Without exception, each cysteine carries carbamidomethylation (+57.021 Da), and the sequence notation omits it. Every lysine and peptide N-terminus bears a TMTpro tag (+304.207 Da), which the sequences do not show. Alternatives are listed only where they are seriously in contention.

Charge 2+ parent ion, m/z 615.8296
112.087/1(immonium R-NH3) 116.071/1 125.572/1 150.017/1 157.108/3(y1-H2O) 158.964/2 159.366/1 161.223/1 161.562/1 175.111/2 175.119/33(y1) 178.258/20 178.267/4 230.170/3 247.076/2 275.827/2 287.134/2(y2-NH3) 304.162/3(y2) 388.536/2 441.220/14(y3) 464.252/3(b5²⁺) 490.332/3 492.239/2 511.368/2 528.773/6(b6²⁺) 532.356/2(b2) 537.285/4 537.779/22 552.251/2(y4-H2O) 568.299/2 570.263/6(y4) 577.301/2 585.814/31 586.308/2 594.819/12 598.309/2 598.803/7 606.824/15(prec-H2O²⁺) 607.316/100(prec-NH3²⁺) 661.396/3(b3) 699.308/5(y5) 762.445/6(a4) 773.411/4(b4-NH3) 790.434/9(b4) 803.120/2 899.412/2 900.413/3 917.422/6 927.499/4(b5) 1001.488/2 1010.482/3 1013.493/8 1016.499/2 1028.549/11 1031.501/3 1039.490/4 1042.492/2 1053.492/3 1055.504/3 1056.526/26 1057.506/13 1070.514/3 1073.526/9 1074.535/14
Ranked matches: {"AREEHER": "fairly high"}
Modifications: only the fixed ones; Molecular formula: C44[13C]7H84N16[15N]2O17; Calculated mass: 1229.6437 Da; Precursor mass error: +0.7 ppm; Explained intensity: 46%; Backbone bonds with an ion: 5 of 6; Species: Mus musculus; Measured neutral mass: 1229.645 Da

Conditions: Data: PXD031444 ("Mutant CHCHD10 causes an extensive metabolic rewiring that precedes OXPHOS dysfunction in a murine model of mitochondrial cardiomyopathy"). The sample originates from Mus musculus. Sample conditions: material: heart. Protein digestion was performed with trypsin. Peptides were fragmented with HCD and the spectra were recorded on Orbitrap Fusion Lumos.